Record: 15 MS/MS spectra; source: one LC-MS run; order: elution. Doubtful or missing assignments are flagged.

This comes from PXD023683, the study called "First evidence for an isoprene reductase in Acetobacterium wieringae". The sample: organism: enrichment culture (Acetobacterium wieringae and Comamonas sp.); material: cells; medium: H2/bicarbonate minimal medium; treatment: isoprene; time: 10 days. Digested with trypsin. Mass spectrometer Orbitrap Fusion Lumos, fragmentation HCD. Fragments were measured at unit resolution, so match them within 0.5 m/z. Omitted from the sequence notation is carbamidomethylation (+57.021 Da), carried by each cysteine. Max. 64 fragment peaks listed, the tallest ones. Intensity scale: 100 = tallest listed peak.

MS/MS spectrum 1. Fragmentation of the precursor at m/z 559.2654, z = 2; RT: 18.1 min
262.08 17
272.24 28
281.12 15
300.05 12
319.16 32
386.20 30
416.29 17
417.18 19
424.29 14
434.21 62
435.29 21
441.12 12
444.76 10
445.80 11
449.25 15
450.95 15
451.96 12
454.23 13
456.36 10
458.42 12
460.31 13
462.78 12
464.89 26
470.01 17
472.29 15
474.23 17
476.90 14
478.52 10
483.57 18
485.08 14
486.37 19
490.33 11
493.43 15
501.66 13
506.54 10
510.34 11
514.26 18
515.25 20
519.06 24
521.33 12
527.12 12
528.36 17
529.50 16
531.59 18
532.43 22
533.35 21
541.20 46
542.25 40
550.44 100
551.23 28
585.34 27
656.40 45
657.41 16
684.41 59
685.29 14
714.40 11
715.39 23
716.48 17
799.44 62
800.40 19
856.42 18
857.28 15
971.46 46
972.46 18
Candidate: RNDQAVN[Deamidated]GDK
P(correct): 99%
Modifications: deamidation on N7 | Theoretical neutral mass: 1116.5160 Da
Peak annotations: y2 262.08, y3 319.16, b3 386.20, y4-NH3 417.18, y8++ 424.29, y4 434.21, y4 M+1 435.29, a4 or b9++ 486.37, b4 514.26, y5-H2O 515.25, p-H2O++ 550.44, b5 585.34, b6 684.41, b6 M+1 685.29, y7-H2O 714.40, y7-NH3 715.39, b7 799.44, b7 M+1 800.40, b8 856.42, b9 971.46, b9 M+1 972.46

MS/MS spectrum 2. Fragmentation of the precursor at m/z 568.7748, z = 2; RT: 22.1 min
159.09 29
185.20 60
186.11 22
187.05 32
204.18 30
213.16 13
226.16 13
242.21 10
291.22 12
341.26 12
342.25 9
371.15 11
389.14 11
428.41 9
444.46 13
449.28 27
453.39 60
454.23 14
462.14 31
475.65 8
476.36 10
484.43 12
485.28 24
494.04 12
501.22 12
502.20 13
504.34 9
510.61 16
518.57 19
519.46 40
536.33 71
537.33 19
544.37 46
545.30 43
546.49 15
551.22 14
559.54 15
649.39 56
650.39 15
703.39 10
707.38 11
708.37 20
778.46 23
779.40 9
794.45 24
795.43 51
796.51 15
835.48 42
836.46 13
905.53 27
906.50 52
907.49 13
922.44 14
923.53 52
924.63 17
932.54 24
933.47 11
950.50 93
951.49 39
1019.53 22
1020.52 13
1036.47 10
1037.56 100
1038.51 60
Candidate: VSN[Deamidated]GELSGTSGK
P(correct): 98%
Modifications: deamidation on N3 | Theoretical neutral mass: 1135.5357 Da
Peak annotations: a2 159.09, b2 187.05, y2 204.18, y3 291.22, b4-H2O 341.26, y5 449.28, y11++ 519.46, y6 536.33, y6 M+1 537.33, y7 649.39, y7 M+1 650.39, y8 778.46, y8 M+1 779.40, y9 835.48, y9 M+1 836.46, y10 950.50, y10 M+1 951.49, y11-H2O 1019.53, y11 1037.56, y11 M+1 1038.51

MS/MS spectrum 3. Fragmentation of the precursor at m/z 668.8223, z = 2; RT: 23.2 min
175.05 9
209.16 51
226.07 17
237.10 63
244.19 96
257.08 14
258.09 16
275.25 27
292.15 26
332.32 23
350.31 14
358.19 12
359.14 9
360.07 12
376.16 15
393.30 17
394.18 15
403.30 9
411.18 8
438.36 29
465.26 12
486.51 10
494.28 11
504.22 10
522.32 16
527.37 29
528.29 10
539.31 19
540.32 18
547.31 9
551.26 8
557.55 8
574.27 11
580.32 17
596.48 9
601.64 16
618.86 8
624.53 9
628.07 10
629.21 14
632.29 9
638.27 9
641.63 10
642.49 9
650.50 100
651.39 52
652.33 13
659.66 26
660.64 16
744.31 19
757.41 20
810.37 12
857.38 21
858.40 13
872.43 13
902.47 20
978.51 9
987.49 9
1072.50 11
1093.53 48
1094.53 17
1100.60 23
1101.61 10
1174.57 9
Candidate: HVIDN[Deamidated]TEPADPK
P(correct): 99%
Modifications: deamidation on N5 | Theoretical neutral mass: 1335.6307 Da
Peak annotations: a2 209.16, b2 237.10, y2 244.19, b3 350.31, b4 465.26, y9++ 494.28, y5 527.37, y5 M+1 528.29, b5 580.32, y7 757.41, b7 810.37, y8 872.43, b9 978.51, y9 987.49, b10 1093.53, b10 M+1 1094.53, y10 1100.60, y10 M+1 1101.61

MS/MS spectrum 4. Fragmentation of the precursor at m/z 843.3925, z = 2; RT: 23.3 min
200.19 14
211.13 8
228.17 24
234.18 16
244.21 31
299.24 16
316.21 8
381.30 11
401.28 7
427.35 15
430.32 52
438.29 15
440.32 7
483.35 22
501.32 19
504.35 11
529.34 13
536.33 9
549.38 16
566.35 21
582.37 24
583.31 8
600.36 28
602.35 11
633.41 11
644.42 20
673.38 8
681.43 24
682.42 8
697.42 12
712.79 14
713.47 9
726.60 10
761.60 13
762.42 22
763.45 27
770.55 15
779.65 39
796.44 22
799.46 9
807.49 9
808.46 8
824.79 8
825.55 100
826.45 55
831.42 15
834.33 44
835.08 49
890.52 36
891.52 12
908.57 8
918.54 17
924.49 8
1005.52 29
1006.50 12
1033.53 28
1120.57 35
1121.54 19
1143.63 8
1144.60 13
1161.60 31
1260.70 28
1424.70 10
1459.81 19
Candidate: FRAEEEKN[Deamidated]DQGFSK
P(correct): 98%
Modifications: deamidation on N8 | Theoretical neutral mass: 1684.7693 Da
Peak annotations: y2 234.18, y3 381.30, y4 438.29, b4 504.35, y5-NH3 549.38, y5 566.35, b5 633.41, y6 681.43, y6 M+1 682.42, b6 762.42, y7 796.44, p-H2O++ 834.33, b7 890.52, b7 M+1 891.52, y8 924.49, b8 1005.52, b8 M+1 1006.50, b9 1120.57, b9 M+1 1121.54, a12 1424.70

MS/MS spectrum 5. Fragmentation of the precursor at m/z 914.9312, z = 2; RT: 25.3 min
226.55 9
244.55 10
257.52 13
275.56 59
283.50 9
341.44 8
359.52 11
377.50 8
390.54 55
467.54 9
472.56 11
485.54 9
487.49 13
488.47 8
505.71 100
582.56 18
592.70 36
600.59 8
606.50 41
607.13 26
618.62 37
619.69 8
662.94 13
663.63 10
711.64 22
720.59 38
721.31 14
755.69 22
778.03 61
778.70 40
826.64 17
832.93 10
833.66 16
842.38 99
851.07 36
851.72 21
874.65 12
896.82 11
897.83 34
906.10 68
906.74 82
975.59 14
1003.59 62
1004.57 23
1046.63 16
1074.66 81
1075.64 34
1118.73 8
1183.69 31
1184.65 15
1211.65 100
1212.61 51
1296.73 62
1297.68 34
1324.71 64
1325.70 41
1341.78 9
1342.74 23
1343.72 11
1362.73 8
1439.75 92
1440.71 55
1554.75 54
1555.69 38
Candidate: YFRDEYEAHIN[Deamidated]DKK
P(correct): 99%
Modifications: deamidation on N11 | Theoretical neutral mass: 1827.8428 Da
Peak annotations: y2 275.56, a2 283.50, y3 390.54, b3 467.54, y4-H2O 487.49, y4 505.71, b4 582.56, y5-H2O 600.59, b9++ 606.50, y5 618.62, y5 M+1 619.69, b10++ 662.94, b5 711.64, b11++ 720.59, y6 755.69, b12++ 778.03, y7 826.64, b6 874.65, p-H2O++ 906.10, a7 975.59, b7 1003.59, b7 M+1 1004.57, a8 1046.63, b8 1074.66, b8 M+1 1075.64, y9 1118.73, b9 1211.65, b9 M+1 1212.61, b10 1324.71, b10 M+1 1325.70, y11 1362.73, b11 1439.75, b11 M+1 1440.71, b12 1554.75, b12 M+1 1555.69

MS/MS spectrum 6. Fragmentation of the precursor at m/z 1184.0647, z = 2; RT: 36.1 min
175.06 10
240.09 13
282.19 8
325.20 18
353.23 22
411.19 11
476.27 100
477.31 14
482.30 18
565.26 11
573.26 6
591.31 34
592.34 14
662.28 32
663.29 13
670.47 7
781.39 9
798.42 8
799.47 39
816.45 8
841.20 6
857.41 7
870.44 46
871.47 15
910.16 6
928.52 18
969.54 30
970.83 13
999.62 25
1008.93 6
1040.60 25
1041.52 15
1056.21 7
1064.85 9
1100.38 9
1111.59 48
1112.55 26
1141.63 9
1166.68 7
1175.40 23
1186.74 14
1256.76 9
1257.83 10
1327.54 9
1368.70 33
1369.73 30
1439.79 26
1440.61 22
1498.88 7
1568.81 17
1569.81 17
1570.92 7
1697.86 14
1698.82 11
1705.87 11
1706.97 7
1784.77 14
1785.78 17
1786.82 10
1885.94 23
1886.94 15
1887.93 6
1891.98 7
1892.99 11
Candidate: APAIETSEEAWAAAVAHAN[Deamidated]SVDR
P(correct): 98%
Modifications: deamidation on N19 | Theoretical neutral mass: 2366.1139 Da
Peak annotations: y1 175.06, b3 240.09, a4 325.20, b4 353.23, y4 476.27, y4 M+1 477.31, b5 482.30, b6-H2O 565.26, y5-H2O 573.26, y5 591.31, y5 M+1 592.34, y6 662.28, y6 M+1 663.29, b7 670.47, b8-H2O or y7-H2O 781.39, y7 or b8 799.47, y8 870.44, y8 M+1 871.47, b9 928.52, y9 969.54, b10 999.62, y10 1040.60, y10 M+1 1041.52, y20++ 1064.85, y21++ 1100.38, y11 1111.59, y11 M+1 1112.55, p-H2O++ 1175.40, b12 1256.76, b13 1327.54, y13 1368.70, y13 M+1 1369.73, y14 1439.79, y14 M+1 1440.61, y15 or b16 1568.81, y16 1697.86, y16 M+1 1698.82, b17 1705.87, b17 M+1 1706.97, y17 1784.77, y17 M+1 1785.78, y18 1885.94, y18 M+1 1886.94, b19 1891.98, b19 M+1 1892.99

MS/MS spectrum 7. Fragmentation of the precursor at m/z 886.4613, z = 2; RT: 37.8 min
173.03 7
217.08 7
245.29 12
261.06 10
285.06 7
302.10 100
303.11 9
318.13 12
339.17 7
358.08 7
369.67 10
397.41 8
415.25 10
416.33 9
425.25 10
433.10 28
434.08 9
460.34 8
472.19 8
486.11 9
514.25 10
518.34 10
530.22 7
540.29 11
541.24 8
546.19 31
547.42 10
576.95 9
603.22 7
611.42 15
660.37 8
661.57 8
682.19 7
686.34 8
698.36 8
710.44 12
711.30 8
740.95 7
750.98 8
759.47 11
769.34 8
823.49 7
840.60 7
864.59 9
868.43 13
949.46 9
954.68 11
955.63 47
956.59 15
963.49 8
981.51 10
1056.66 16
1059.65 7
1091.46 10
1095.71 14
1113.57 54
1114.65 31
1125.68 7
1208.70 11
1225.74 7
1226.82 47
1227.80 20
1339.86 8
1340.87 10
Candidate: DGEMIIGTPVVEN[Deamidated]AVVK
P(correct): 90%
Modifications: deamidation on N13 | Theoretical neutral mass: 1770.9074 Da
Peak annotations: b2 173.03, b3-NH3 285.06, b3 302.10, b4-H2O 415.25, b4 433.10, b4 M+1 434.08, y5-NH3 514.25, a5 518.34, b5 546.19, y6 660.37, b7-H2O 698.36, y7 759.47, y8-H2O 840.60, y9 955.63, y9 M+1 956.59, y10 1056.66, y11-H2O 1095.71, y11 1113.57, y11 M+1 1114.65, y12-H2O 1208.70, y12 1226.82, y12 M+1 1227.80, y13 1339.86

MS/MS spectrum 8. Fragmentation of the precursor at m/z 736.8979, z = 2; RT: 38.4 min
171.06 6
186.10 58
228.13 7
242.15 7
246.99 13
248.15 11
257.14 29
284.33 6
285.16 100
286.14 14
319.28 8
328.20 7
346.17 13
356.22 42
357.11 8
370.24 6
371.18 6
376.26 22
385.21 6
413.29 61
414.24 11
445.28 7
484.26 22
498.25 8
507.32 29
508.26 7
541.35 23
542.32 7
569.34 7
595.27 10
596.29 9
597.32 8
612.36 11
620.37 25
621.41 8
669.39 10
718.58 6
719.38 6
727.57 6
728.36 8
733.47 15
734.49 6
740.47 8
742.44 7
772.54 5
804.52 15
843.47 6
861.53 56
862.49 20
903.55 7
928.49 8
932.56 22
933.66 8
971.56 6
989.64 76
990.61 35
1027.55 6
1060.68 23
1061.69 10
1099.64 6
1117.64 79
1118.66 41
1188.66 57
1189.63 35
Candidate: [Carbamyl]-AAVAGAGAGAIIMGATK
P(correct): 90%
Modifications: carbamylation on the N-terminus | Theoretical neutral mass: 1471.7817 Da
Peak annotations: b2 186.10, a3 257.14, b3 285.16, y3 319.28, a4 328.20, b4 356.22, b4 M+1 357.11, y4 376.26, a5 385.21, b5 413.29, b5 M+1 414.24, b6 484.26, y5 507.32, y5 M+1 508.26, b7 541.35, b7 M+1 542.32, b8 612.36, y6 620.37, y6 M+1 621.41, b9 669.39, y7 733.47, y7 M+1 734.49, b10 740.47, y8 804.52, y9-H2O 843.47, y9 861.53, y9 M+1 862.49, y10 932.56, y10 M+1 933.66, y11-H2O 971.56, y11 989.64, y11 M+1 990.61, y12 1060.68, y12 M+1 1061.69, y13-H2O 1099.64, y13 1117.64, y13 M+1 1118.66, y14 1188.66, y14 M+1 1189.63

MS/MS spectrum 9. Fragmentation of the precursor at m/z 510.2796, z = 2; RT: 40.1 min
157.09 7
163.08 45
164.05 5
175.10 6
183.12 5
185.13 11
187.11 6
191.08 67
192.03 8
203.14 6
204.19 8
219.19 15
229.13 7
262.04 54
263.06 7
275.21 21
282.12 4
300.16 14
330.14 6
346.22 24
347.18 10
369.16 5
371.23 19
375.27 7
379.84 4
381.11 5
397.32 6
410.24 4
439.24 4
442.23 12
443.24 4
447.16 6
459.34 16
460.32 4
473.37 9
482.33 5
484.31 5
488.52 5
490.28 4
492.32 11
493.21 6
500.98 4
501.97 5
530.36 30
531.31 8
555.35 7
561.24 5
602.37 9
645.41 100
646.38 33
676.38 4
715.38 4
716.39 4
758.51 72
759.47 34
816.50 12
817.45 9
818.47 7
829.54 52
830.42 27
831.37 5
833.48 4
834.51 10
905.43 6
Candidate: [Carbamyl]-FAIDAIAAGK
P(correct): 80%
Peak annotations: a1 163.08, y2-NH3 187.11, b1 191.08, y2 204.19, b2 262.04, y3 275.21, y4 346.22, b3 375.27, y8++ 379.84, y5-NH3 442.23, y5-NH3 M+1 443.24, y5 459.34, y5 M+1 460.32, b4 490.28, y6 530.36, y6 M+1 531.31, b5 561.24, y7 645.41, y7 M+1 646.38, y8 758.51, y8 M+1 759.47, b8 816.50, y9 829.54, y9 M+1 830.42

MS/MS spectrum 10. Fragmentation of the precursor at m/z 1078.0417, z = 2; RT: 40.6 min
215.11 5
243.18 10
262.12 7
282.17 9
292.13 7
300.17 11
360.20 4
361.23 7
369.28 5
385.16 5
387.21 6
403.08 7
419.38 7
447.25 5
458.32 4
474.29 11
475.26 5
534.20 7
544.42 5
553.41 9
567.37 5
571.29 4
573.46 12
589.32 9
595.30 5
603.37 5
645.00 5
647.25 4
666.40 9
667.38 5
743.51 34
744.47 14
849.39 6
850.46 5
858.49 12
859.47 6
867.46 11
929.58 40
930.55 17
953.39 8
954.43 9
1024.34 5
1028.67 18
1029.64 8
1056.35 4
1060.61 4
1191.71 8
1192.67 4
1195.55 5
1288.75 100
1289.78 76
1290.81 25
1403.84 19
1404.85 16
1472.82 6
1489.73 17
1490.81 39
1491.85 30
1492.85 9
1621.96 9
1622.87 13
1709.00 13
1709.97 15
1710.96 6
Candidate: LEGFSMSDPYVAN[Deamidated]GIVIVSR
P(correct): 95%
Modifications: deamidation on N13 | Theoretical neutral mass: 2154.0667 Da
Peak annotations: a2 215.11, b2 243.18, y2 262.12, b3-H2O 282.17, b3 300.17, y3 361.23, a4 419.38, b4 447.25, y4 474.29, b5 534.20, y5 573.46, y12++ 645.00, b6-H2O 647.25, y7 743.51, y7 M+1 744.47, b8-H2O 849.39, y8 858.49, y8 M+1 859.47, b8 867.46, y9 929.58, y9 M+1 930.55, y10 1028.67, y10 M+1 1029.64, y11 1191.71, y11 M+1 1192.67, y12 1288.75, y12 M+1 1289.78, y13 1403.84, y13 M+1 1404.85, y14-H2O 1472.82, y14 1490.81, y14 M+1 1491.85, y15 1621.96, y16 1709.00, y16 M+1 1709.97

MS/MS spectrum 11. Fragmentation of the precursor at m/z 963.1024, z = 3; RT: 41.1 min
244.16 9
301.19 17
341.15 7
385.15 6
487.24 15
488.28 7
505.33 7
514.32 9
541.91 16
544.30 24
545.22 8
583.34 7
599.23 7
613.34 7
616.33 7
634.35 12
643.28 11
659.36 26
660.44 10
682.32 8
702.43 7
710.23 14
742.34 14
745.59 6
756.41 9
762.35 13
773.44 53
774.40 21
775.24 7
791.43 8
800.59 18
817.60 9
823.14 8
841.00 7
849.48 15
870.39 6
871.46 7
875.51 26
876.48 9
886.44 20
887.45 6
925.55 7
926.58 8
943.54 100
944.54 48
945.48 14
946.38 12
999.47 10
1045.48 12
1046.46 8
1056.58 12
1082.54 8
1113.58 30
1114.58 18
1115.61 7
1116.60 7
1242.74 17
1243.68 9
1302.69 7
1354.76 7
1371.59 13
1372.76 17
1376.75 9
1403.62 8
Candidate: GDMPASEEEVQETIEEGIGINN[Deamidated]GWGPK
P(correct): 95%
Modifications: deamidation on N22 | Theoretical neutral mass: 2886.2865 Da
Peak annotations: y2 244.16, y3 301.19, y4 487.24, y5 544.30, y5 M+1 545.22, y6 659.36, y6 M+1 660.44, b13++ 702.43, y7-NH3 756.41, y7 773.44, y7 M+1 774.40, y8 886.44, y8 M+1 887.45, y9-H2O 925.55, y9 943.54, y9 M+1 944.54, b10 1045.48, b10 M+1 1046.46, y10 1056.58, y11 1113.58, y11 M+1 1114.58, y12 1242.74, y12 M+1 1243.68, b12 1302.69, y13 or b26++ 1371.59, b13 1403.62

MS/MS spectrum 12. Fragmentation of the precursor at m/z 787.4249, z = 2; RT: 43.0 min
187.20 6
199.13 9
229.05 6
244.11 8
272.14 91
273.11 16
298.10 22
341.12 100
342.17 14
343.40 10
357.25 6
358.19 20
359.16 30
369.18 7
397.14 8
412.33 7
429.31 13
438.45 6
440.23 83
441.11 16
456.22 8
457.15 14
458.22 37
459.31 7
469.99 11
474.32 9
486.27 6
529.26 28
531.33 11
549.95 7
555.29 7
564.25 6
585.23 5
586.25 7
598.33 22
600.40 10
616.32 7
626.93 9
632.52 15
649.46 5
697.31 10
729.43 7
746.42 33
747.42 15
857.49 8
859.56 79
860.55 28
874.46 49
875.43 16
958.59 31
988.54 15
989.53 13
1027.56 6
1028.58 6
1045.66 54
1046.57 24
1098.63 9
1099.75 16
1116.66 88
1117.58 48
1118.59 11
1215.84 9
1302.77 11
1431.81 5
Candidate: [Carbamyl]-VESVASVLNTGDVLK
P(correct): 85%
Modifications: carbamylation on the N-terminus | Theoretical neutral mass: 1572.8359 Da
Peak annotations: a2 244.11, b2 272.14, b3-H2O 341.12, b3 359.16, b4-H2O 440.23, b4-H2O M+1 441.11, y4-H2O 456.22, b4 458.22, b4 M+1 459.31, y4 474.32, b5 529.26, y5 531.33, y11-H2O++ 549.95, b6-H2O 598.33, b6 616.32, y6 632.52, b7-H2O 697.31, y7-NH3 729.43, y7 746.42, y7 M+1 747.42, y8 859.56, y8 M+1 860.55, y9 958.59, y10-H2O 1027.56, y10 1045.66, y10 M+1 1046.57, y11-H2O 1098.63, y11 1116.66, y11 M+1 1117.58, y12 1215.84, y13 1302.77, y14 1431.81

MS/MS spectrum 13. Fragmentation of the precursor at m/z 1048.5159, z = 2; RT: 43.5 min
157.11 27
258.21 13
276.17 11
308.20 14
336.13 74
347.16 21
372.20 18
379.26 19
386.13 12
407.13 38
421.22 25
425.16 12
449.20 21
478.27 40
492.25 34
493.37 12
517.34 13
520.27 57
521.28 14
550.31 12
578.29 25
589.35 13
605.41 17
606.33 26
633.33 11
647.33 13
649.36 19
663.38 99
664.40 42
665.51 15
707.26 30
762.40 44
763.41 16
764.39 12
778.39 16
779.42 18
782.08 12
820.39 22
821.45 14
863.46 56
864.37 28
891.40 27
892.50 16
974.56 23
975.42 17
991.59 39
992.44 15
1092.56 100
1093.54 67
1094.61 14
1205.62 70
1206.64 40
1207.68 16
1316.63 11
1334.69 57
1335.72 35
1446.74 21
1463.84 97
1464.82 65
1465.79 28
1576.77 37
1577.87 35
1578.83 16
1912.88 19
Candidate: AIN[Deamidated]GYIEEITQTVGQMAEK
P(correct): 95%
Modifications: deamidation on N3 | Theoretical neutral mass: 2095.0143 Da
Peak annotations: a2 157.11, y2-H2O 258.21, y2 276.17, y3 347.16, y4 478.27, a5 492.25, b5 520.27, b5 M+1 521.28, y5-NH3 589.35, a6 605.41, y5 606.33, b6 633.33, y6 663.38, y6 M+1 664.40, y7 or b7 762.40, y8 863.46, y8 M+1 864.37, b8 891.40, b8 M+1 892.50, y9-NH3 974.56, y9-NH3 M+1 975.42, y9 991.59, y9 M+1 992.44, y10 1092.56, y10 M+1 1093.54, y11 1205.62, y11 M+1 1206.64, b12-H2O or y12-H2O 1316.63, y12 1334.69, y12 M+1 1335.72, y13-NH3 1446.74, y13 1463.84, y13 M+1 1464.82, y14 1576.77, y14 M+1 1577.87

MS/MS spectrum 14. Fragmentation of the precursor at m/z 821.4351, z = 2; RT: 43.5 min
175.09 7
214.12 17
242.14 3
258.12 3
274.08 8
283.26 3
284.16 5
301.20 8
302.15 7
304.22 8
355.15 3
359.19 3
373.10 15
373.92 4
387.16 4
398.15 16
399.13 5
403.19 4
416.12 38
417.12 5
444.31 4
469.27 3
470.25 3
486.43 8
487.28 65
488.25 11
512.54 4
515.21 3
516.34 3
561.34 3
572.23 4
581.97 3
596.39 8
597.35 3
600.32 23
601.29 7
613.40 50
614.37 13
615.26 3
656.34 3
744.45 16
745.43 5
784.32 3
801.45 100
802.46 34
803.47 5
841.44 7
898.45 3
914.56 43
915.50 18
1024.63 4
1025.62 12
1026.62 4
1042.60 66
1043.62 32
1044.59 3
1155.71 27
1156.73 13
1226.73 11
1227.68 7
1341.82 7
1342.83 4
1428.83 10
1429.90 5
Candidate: [Carbamyl]-AVSDAIQLGMPLVER
P(correct): 85%
Modifications: carbamylation on the N-terminus | Theoretical neutral mass: 1640.8556 Da
Peak annotations: y1 175.09, b2 214.12, b3-H2O 283.26, b3-NH3 284.16, b3 301.20, y2 304.22, b4-H2O 398.15, b4-H2O M+1 399.13, y3 403.19, b4 416.12, b4 M+1 417.12, b5-H2O 469.27, b5 487.28, b5 M+1 488.25, y4 516.34, y5-NH3 596.39, y5-NH3 M+1 597.35, b6 600.32, b6 M+1 601.29, y5 613.40, y5 M+1 614.37, y6 744.45, y6 M+1 745.43, y7 801.45, y7 M+1 802.46, b8 841.44, b9 898.45, y8 914.56, y8 M+1 915.50, y9-H2O 1024.63, y9-NH3 1025.62, y9-NH3 M+1 1026.62, y9 1042.60, y9 M+1 1043.62, y10 1155.71, y10 M+1 1156.73, y11 1226.73, y11 M+1 1227.68, y12 1341.82, y12 M+1 1342.83, y13 1428.83, y13 M+1 1429.90

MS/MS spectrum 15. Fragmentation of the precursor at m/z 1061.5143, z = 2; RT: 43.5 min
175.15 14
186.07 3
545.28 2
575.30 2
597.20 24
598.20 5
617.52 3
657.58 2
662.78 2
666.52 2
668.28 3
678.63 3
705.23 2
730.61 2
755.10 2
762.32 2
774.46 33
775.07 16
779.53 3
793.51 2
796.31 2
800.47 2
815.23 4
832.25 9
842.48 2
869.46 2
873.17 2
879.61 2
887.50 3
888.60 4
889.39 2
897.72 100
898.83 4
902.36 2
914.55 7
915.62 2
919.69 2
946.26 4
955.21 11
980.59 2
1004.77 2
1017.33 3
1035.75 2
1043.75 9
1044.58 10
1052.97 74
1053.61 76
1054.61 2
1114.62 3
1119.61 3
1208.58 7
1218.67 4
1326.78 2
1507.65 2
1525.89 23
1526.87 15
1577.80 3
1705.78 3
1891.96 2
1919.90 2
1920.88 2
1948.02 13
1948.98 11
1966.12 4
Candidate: NVDMDAQLVAENIAAQLER with a sodium ion in place of a proton (+21.982 Da) (unlocalised)
P(correct): 90%
Peak annotations: y1 175.15, a2 186.07, y4 545.28, b5 597.20, b5 M+1 598.20, b6 668.28, b7 796.31, y7 800.47, y8 914.55, y8 M+1 915.62, y17++ 955.21, a9 980.59, y18++ 1004.77, y9 1043.75, p-H2O++ 1052.97, y10 1114.62, b11 1208.58, y12 1326.78, y14 1525.89, y14 M+1 1526.87, b15 1577.80, b16 1705.78, y17-NH3 1891.96, a18 1919.90, b18 1948.02, b18 M+1 1948.98